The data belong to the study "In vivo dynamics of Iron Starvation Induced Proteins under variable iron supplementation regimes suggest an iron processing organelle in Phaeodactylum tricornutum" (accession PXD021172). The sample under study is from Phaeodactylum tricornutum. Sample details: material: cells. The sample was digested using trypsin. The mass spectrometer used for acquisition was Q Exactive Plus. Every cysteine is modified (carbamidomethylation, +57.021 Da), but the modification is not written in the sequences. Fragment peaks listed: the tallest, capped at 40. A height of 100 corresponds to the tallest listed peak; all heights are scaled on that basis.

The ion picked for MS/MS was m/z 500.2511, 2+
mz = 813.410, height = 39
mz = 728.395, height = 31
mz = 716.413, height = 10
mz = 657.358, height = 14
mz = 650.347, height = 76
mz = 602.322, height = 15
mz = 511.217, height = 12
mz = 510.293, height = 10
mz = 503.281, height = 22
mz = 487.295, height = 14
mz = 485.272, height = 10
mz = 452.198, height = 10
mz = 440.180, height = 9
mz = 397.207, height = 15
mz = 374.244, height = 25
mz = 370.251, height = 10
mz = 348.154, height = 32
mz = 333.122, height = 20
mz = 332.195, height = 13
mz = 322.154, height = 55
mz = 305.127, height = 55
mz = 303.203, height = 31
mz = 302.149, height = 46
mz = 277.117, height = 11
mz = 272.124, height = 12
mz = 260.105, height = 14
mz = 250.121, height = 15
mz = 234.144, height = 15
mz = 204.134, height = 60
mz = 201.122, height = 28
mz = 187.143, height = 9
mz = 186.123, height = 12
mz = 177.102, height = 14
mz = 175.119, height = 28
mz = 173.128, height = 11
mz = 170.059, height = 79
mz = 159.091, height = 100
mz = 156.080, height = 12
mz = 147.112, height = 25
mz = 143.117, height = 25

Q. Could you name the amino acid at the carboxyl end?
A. K (lysine).

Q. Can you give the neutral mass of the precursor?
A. A neutral mass of 998.488 Da follows from (m/z − 1.00728) × 2.

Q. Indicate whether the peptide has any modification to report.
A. None.

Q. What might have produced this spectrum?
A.
#1 WYFEAVGK (99%)

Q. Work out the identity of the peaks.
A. 147.112: y1, 159.091: immonium W, 186.123: y2-H2O, 204.134: y2, 277.117: int(FE), 303.203: y3, 322.154: a2, 348.154: int(FEA), 440.180: int(YFE), 485.272: y5-H2O, 503.281: y5, 511.217: int(YFEA), 650.347: y6, 813.410: y7